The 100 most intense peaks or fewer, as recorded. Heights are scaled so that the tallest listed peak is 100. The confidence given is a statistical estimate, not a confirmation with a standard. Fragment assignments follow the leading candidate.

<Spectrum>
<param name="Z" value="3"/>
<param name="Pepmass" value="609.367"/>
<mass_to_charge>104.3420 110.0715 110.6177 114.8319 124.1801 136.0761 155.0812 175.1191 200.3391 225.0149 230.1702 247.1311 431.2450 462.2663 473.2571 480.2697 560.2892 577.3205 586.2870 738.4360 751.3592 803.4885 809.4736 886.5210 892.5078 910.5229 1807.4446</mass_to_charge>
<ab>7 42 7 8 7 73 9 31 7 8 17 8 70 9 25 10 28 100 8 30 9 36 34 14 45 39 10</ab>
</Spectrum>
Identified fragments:
* 175.1191 = y1 +R
* 480.2697 = y4 +PHA
* 577.3205 = y5 +P
* 803.4885 = y7 +LI
* 431.2450 = b2 +(+229.16)-SN
* 738.4360 = b5 +PPL
* 809.4736 = b6 +A
* 910.5229 = b7 +T
* 560.2892 = y5-NH3
* 892.5078 = b7-H2O
* 110.0715 = imm. H
* 230.1702 = intact tag
First choice: (+229.16)-SNPPLATILIPPHAR (prob. 99%)
Modifications: a TMT 6/10/11-plex tag on the N-terminus
Monoisotopic mass: 1825.0777 Da
Matched intensity: 70%
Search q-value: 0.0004
Source protein: Glycogen synthase kinase-3 beta (GSK3B, P49841)
Protein positions: 369-383
Taxon: Homo sapiens
Cleavage: one end was not made by the enzyme

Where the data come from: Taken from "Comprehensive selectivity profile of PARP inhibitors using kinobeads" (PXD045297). Sample source (organism): Homo sapiens. Sample conditions: material: lysate mix of HEK293, K-562, HepG2 cells and placenta; method: kinobeads pull-down, TMT labelled. The digest was prepared with trypsin.